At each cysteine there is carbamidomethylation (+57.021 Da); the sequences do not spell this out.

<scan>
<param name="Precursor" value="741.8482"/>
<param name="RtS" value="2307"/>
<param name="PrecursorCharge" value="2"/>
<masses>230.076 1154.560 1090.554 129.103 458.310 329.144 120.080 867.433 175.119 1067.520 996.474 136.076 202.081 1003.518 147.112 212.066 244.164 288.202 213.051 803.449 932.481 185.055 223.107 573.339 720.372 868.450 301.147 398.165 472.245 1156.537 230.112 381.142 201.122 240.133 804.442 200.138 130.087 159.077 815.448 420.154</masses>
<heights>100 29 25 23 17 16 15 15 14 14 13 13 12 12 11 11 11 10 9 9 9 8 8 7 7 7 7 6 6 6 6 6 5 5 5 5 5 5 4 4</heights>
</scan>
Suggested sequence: DNVSAEFM[Oxidation]DGILR
Posterior probability: 99%
Molecular formula: C62H99N17O23S
Theoretical neutral mass: 1481.6820 Da
Precursor error: -0.1 ppm
Residues whose order the peaks leave open: D1-N2, G10-I11
Interpreted peaks:
y1: 175.12
y2: 288.20
y4: 458.31
y5: 573.34
y6: 720.37
y7: 867.43
y8: 996.47
y9: 1067.52
y10: 1154.56
b2: 230.08
b3: 329.14
y8-64: 932.48
y9-64: 1003.52
y10-64: 1090.55
b2-18: 212.07
b2-17: 213.05
b4-18: 398.17
a2: 202.08
a3: 301.15
SA internal: 159.08
Imm-F: 120.08

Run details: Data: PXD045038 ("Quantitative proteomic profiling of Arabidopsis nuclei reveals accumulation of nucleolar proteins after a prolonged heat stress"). Sample origin: Arabidopsis thaliana. Sample conditions: strain: Col-0; material: seedling nuclei; time: 15-day-old seedlings; medium: MS medium with 1% sucrose; extract: nuclear protein extract. enzyme=trypsin. Instrument: Q Exactive Plus.